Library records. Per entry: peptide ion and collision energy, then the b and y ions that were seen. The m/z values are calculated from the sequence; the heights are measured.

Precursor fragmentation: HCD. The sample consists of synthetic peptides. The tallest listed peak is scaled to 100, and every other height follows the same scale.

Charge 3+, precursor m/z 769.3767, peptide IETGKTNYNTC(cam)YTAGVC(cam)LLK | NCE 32
m/z 147.113, Int. 41 (y1)
m/z 243.134, Int. 100 (b2)
m/z 260.197, Int. 24 (y2)
m/z 344.182, Int. 10 (b3)
m/z 373.281, Int. 18 (y3)
m/z 454.230, Int. 7 (b8^2)
m/z 533.312, Int. 47 (y4)
m/z 561.775, Int. 11 (b10^2)
m/z 689.401, Int. 80 (y6)
m/z 744.389, Int. 12 (b7)
m/z 760.439, Int. 86 (y7)
m/z 861.486, Int. 96 (y8)
m/z 907.452, Int. 14 (b8)
m/z 1021.495, Int. 21 (b9)
m/z 1024.550, Int. 77 (y9)
m/z 1032.498, Int. 22 (y18^2)
m/z 1184.580, Int. 27 (y10)
m/z 1285.628, Int. 18 (y11)
m/z 1399.671, Int. 12 (y12)

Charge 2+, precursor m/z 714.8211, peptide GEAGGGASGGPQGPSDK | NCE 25
m/z 147.113, Int. 9 (y1)
m/z 187.071, Int. 29 (b2)
m/z 258.108, Int. 21 (b3)
m/z 262.140, Int. 8 (y2)
m/z 315.130, Int. 16 (b4)
m/z 349.172, Int. 4 (y3)
m/z 372.151, Int. 16 (b5)
m/z 429.173, Int. 14 (b6)
m/z 446.225, Int. 33 (y4)
m/z 465.220, Int. 2 (y10^2)
m/z 500.210, Int. 35 (b7)
m/z 500.738, Int. 1 (y11^2)
m/z 503.246, Int. 65 (y5)
m/z 529.249, Int. 4 (y12^2)
m/z 557.760, Int. 13 (y13^2)
m/z 586.271, Int. 54 (y14^2)
m/z 587.242, Int. 24 (b8)
m/z 621.789, Int. 100 (y15^2)
m/z 631.305, Int. 2 (y6)
m/z 644.263, Int. 11 (b9)
m/z 686.310, Int. 3 (y16^2)
m/z 701.285, Int. 10 (b10)
m/z 728.357, Int. 28 (y7)
m/z 785.379, Int. 27 (y8)
m/z 798.338, Int. 2 (b11)
m/z 842.400, Int. 57 (y9)
m/z 926.396, Int. 18 (b12)
m/z 929.432, Int. 83 (y10)
m/z 983.418, Int. 8 (b13)
m/z 1000.469, Int. 22 (y11)
m/z 1057.491, Int. 24 (y12)
m/z 1080.470, Int. 1 (b14)
m/z 1114.512, Int. 20 (y13)
m/z 1167.503, Int. 2 (b15)
m/z 1171.534, Int. 19 (y14)
m/z 1242.571, Int. 7 (y15)
m/z 1282.529, Int. 4 (b16)

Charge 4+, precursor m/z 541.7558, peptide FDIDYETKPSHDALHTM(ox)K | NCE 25
m/z 147.113, Int. 2 (y1)
m/z 263.103, Int. 40 (b2)
m/z 266.631, Int. 1 (y4^2)
m/z 294.148, Int. 1 (y2)
m/z 358.692, Int. 4 (y6^2)
m/z 376.187, Int. 3 (b3)
m/z 384.854, Int. 2 (y10^3)
m/z 395.196, Int. 3 (y3)
m/z 416.205, Int. 2 (y7^2)
m/z 427.552, Int. 2 (y11^3)
m/z 461.235, Int. 6 (y12^3)
m/z 483.549, Int. 3 (b12^3)
m/z 484.735, Int. 2 (y8^2)
m/z 491.214, Int. 3 (b4)
m/z 507.228, Int. 3 (b13^3)
m/z 528.251, Int. 2 (y9^2)
m/z 532.255, Int. 5 (y4)
m/z 558.603, Int. 20 (y14^3)
m/z 576.777, Int. 14 (y10^2)
m/z 596.946, Int. 40 (y15^3)
m/z 634.640, Int. 100 (y16^3)
m/z 640.824, Int. 3 (y11^2)
m/z 645.339, Int. 2 (y5)
m/z 667.307, Int. 11 (b11^2)
m/z 672.983, Int. 70 (y17^3)
m/z 691.348, Int. 9 (y12^2)
m/z 716.376, Int. 3 (y6)
m/z 755.870, Int. 7 (y13^2)
m/z 831.403, Int. 2 (y7)
m/z 837.401, Int. 10 (y14^2)
m/z 894.915, Int. 13 (y15^2)

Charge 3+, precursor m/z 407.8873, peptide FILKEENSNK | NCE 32
m/z 147.113, Int. 91 (y1)
m/z 261.156, Int. 23 (y2)
m/z 261.160, Int. 23 (b2)
m/z 348.188, Int. 16 (y3)
m/z 424.709, Int. 60 (y7^2)
m/z 462.231, Int. 22 (y4)
m/z 481.251, Int. 31 (y8^2)
m/z 481.253, Int. 31 (b8^2)
m/z 591.273, Int. 34 (y5)
m/z 720.316, Int. 100 (y6)

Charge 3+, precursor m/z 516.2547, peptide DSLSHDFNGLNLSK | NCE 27
m/z 147.113, Int. 9 (y1)
m/z 203.066, Int. 39 (b2)
m/z 231.140, Int. 2 (y4^2)
m/z 234.145, Int. 26 (y2)
m/z 287.682, Int. 4 (y5^2)
m/z 316.150, Int. 2 (b3)
m/z 316.192, Int. 2 (y6^2)
m/z 328.138, Int. 2 (b6^2)
m/z 347.229, Int. 13 (y3)
m/z 373.214, Int. 3 (y7^2)
m/z 401.672, Int. 1 (b7^2)
m/z 403.182, Int. 1 (b4)
m/z 446.748, Int. 1 (y8^2)
m/z 458.693, Int. 3 (b8^2)
m/z 461.272, Int. 65 (y4)
m/z 487.204, Int. 7 (b9^2)
m/z 540.241, Int. 3 (b5)
m/z 543.746, Int. 1 (b10^2)
m/z 572.791, Int. 32 (y10^2)
m/z 574.356, Int. 15 (y5)
m/z 600.768, Int. 1 (b11^2)
m/z 616.307, Int. 79 (y11^2)
m/z 631.377, Int. 52 (y6)
m/z 655.268, Int. 9 (b6)
m/z 657.310, Int. 1 (b12^2)
m/z 672.849, Int. 100 (y12^2)
m/z 700.826, Int. 1 (b13^2)
m/z 716.365, Int. 16 (y13^2)
m/z 745.420, Int. 19 (y7)
m/z 802.337, Int. 15 (b7)
m/z 892.489, Int. 6 (y8)
m/z 916.380, Int. 3 (b8)
m/z 973.401, Int. 15 (b9)
m/z 1007.516, Int. 12 (y9)
m/z 1086.485, Int. 2 (b10)
m/z 1144.575, Int. 1 (y10)
m/z 1200.528, Int. 1 (b11)

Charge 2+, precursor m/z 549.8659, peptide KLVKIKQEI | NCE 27
m/z 132.102, Int. 9 (y1)
m/z 242.186, Int. 20 (b2)
m/z 261.145, Int. 7 (y2)
m/z 341.255, Int. 28 (b3)
m/z 389.203, Int. 10 (y3)
m/z 419.797, Int. 18 (b7^2)
m/z 429.276, Int. 11 (y7^2)
m/z 469.350, Int. 22 (b4)
m/z 484.319, Int. 100 (b8^2)
m/z 485.818, Int. 16 (y8^2)
m/z 517.298, Int. 31 (y4)
m/z 582.434, Int. 32 (b5)
m/z 630.382, Int. 17 (y5)
m/z 710.529, Int. 25 (b6)
m/z 758.477, Int. 46 (y6)
m/z 838.587, Int. 21 (b7)
m/z 857.545, Int. 98 (y7)
m/z 970.630, Int. 52 (y8)

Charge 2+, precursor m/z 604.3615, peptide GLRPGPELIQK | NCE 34
m/z 147.113, Int. 27 (y1)
m/z 171.113, Int. 3 (b2)
m/z 275.171, Int. 25 (y2)
m/z 289.674, Int. 2 (b6^2)
m/z 327.214, Int. 27 (b3)
m/z 354.195, Int. 13 (b7^2)
m/z 388.255, Int. 10 (y3)
m/z 410.737, Int. 35 (b8^2)
m/z 424.267, Int. 1 (b4)
m/z 441.258, Int. 2 (y8^2)
m/z 467.279, Int. 7 (b9^2)
m/z 481.288, Int. 6 (b5)
m/z 501.340, Int. 6 (y4)
m/z 519.309, Int. 2 (y9^2)
m/z 531.309, Int. 2 (b10^2)
m/z 575.851, Int. 1 (y10^2)
m/z 578.341, Int. 2 (b6)
m/z 707.383, Int. 84 (b7)
m/z 727.435, Int. 2 (y6)
m/z 784.456, Int. 1 (y7)
m/z 820.468, Int. 100 (b8)
m/z 881.509, Int. 13 (y8)
m/z 933.552, Int. 71 (b9)
m/z 1037.610, Int. 1 (y9)
m/z 1061.610, Int. 25 (b10)

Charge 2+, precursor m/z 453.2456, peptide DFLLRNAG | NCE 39
m/z 147.076, Int. 4 (y2)
m/z 261.119, Int. 5 (y3)
m/z 263.103, Int. 28 (b2)
m/z 322.198, Int. 1 (y6^2)
m/z 376.187, Int. 2 (b3)
m/z 417.220, Int. 27 (y4)
m/z 530.305, Int. 78 (y5)
m/z 643.389, Int. 100 (y6)
m/z 645.372, Int. 4 (b5)
m/z 759.415, Int. 3 (b6)
m/z 790.457, Int. 5 (y7)

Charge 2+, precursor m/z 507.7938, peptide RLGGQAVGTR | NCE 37
m/z 175.119, Int. 100 (y1)
m/z 256.651, Int. 5 (b5^2)
m/z 270.192, Int. 4 (b2)
m/z 276.167, Int. 5 (y2)
m/z 292.169, Int. 13 (b6^2)
m/z 327.214, Int. 3 (b3)
m/z 333.188, Int. 16 (y3)
m/z 341.703, Int. 1 (b7^2)
m/z 370.214, Int. 1 (b8^2)
m/z 384.235, Int. 7 (b4)
m/z 420.738, Int. 1 (b9^2)
m/z 432.257, Int. 12 (y4)
m/z 503.294, Int. 16 (y5)
m/z 512.294, Int. 33 (b5)
m/z 583.331, Int. 76 (b6)
m/z 631.352, Int. 5 (y6)
m/z 682.399, Int. 53 (b7)
m/z 688.374, Int. 11 (y7)
m/z 739.421, Int. 36 (b8)
m/z 745.395, Int. 95 (y8)
m/z 840.469, Int. 27 (b9)
m/z 858.479, Int. 95 (y9)

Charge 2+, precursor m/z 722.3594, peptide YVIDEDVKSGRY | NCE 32
m/z 182.081, Int. 3 (y1)
m/z 263.139, Int. 84 (b2)
m/z 338.182, Int. 3 (y2)
m/z 355.203, Int. 4 (y6^2)
m/z 376.223, Int. 4 (b3)
m/z 395.204, Int. 11 (y3)
m/z 412.717, Int. 4 (y7^2)
m/z 477.238, Int. 14 (y8^2)
m/z 482.236, Int. 39 (y4)
m/z 491.250, Int. 5 (b4)
m/z 534.751, Int. 31 (y9^2)
m/z 591.293, Int. 63 (y10^2)
m/z 610.331, Int. 43 (y5)
m/z 631.822, Int. 3 (b11^2)
m/z 640.828, Int. 20 (y11^2)
m/z 709.399, Int. 53 (y6)
m/z 735.320, Int. 5 (b6)
m/z 824.426, Int. 40 (y7)
m/z 953.469, Int. 42 (y8)
m/z 1068.496, Int. 98 (y9)
m/z 1181.580, Int. 100 (y10)
m/z 1280.648, Int. 6 (y11)

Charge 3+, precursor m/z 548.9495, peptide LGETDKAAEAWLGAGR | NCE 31
m/z 171.113, Int. 8 (b2)
m/z 175.119, Int. 4 (y1)
m/z 232.140, Int. 2 (y2)
m/z 237.145, Int. 4 (y5^2)
m/z 300.155, Int. 3 (b3)
m/z 303.178, Int. 5 (y3)
m/z 322.666, Int. 1 (b6^2)
m/z 330.185, Int. 3 (y6^2)
m/z 360.199, Int. 100 (y4)
m/z 393.703, Int. 1 (b8^2)
m/z 401.203, Int. 1 (b4)
m/z 458.225, Int. 3 (b9^2)
m/z 473.283, Int. 54 (y5)
m/z 493.743, Int. 4 (b10^2)
m/z 516.230, Int. 2 (b5)
m/z 565.309, Int. 3 (y11^2)
m/z 586.783, Int. 5 (b11^2)
m/z 622.823, Int. 2 (y12^2)
m/z 643.325, Int. 2 (b12^2)
m/z 644.325, Int. 3 (b6)
m/z 659.362, Int. 18 (y6)
m/z 673.347, Int. 7 (y13^2)
m/z 715.362, Int. 4 (b7)
m/z 730.399, Int. 9 (y7)
m/z 737.868, Int. 6 (y14^2)
m/z 766.379, Int. 20 (y15^2)
m/z 786.399, Int. 4 (b8)
m/z 859.442, Int. 4 (y8)
m/z 915.442, Int. 8 (b9)
m/z 930.479, Int. 4 (y9)
m/z 986.479, Int. 26 (b10)
m/z 1001.516, Int. 5 (y10)
m/z 1172.558, Int. 9 (b11)